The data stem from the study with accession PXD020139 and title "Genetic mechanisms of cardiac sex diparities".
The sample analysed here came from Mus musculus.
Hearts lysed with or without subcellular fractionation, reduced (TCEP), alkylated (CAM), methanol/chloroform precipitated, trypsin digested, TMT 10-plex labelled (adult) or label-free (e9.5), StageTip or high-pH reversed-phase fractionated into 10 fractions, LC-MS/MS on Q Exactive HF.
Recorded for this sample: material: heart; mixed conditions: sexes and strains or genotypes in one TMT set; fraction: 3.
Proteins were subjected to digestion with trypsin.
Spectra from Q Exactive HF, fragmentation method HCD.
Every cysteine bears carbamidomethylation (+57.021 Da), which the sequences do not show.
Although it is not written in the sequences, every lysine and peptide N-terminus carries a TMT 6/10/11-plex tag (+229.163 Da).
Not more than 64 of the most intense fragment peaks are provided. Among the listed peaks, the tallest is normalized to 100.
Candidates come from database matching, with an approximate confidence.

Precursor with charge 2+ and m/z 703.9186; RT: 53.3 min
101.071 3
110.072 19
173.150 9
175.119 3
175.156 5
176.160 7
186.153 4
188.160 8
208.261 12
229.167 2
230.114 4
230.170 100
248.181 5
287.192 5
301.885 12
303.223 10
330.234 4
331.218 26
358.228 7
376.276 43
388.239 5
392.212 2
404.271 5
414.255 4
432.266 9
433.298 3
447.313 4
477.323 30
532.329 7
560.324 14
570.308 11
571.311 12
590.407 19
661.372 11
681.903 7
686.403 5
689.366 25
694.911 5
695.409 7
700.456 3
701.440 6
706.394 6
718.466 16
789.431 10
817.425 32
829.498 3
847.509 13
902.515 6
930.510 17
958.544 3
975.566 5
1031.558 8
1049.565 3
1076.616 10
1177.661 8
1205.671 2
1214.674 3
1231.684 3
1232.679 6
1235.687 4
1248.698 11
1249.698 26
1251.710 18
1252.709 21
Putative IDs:
#1 TTQEQLTK: 0.99
PTMs: only the fixed ones; Chemical formula: C55[13C]8H109N13[15N]2O20; Calculated mass: 1405.8182 Da; Error: +3.1 ppm; Intensity explained: 64%; From protein: Ribosome-binding protein 1 (Rrbp1, Q99PL5); Species: Mus musculus; Observed mass: 1405.823 Da; Order taken from the database: none
Fragment annotation: 101.07 Imm-Q, 230.11 internal TQ, 230.17 cleaved tag, 303.22 a1+, 331.22 b1+, 376.28 y1+, 404.27 a2+, 414.26 b2-H2O+, 432.27 b2+, 477.32 y2+, 532.33 a3+, 560.32 b3+, 590.41 y3+, 661.37 a4+, 689.37 b4+, 694.91 prec-H2O++, 695.41 prec-NH3++, 700.46 y4-H2O+, 701.44 y4-NH3+, 718.47 y4+, 789.43 a5+, 817.43 b5+, 829.50 y5-H2O+, 847.51 y5+, 902.52 a6+, 930.51 b6+, 958.54 y6-NH3+, 975.57 y6+, 1031.56 b7+, 1076.62 y7+